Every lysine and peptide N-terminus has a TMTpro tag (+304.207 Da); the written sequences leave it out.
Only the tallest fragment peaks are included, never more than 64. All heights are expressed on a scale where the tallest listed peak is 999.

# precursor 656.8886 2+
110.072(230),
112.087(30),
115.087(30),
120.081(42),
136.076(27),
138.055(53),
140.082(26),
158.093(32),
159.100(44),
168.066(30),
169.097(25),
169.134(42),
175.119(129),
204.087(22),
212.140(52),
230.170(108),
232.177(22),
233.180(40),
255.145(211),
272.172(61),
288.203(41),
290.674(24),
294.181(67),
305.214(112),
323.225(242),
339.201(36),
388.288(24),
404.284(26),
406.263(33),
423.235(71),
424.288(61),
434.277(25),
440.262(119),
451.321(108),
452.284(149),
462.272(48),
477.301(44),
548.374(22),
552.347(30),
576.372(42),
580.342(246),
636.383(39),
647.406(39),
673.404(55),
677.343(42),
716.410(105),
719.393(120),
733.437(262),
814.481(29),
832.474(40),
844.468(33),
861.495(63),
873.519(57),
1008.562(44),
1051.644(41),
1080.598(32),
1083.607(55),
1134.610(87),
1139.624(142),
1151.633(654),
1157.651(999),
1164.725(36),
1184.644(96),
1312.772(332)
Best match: FQPPVPAPR [almost certain]
Modifications: only the fixed ones
Molecular formula: C56[13C]7H98N14[15N]2O14
Calculated monoisotopic mass: 1311.7624 Da
Intensity explained: 37%
From protein: Pleckstrin homology-like domain family B member 1 (PHLDB1, Q86UU1)
Order not shown by the fragments: P4-V5, P6-A7
What each peak is: prec (1312.772), y7 (733.437), b2 (580.342), y2-NH3 (255.145), b1 (452.284), y1 (175.119), y4 (440.262), tag ion (305.214), y7-NH3 (716.410), y4-NH3 (423.235), int. PPV (294.181), y8 (861.495), a1 (424.288), y2 (272.172), b5 (873.519), int. PPVPA (462.272), Imm-F (120.081), y6 (636.383), y8-NH3 (844.468), y1-NH3 (158.093), a2 (552.347), Imm-R-NH3 (112.087)

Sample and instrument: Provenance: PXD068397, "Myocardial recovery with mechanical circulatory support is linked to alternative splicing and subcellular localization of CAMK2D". The sample was taken from Homo sapiens. Digestion of the proteins employed trypsin. Source instrument: Q Exactive HF-X. Charge deconvolution was applied to those fragments whose charge was readable.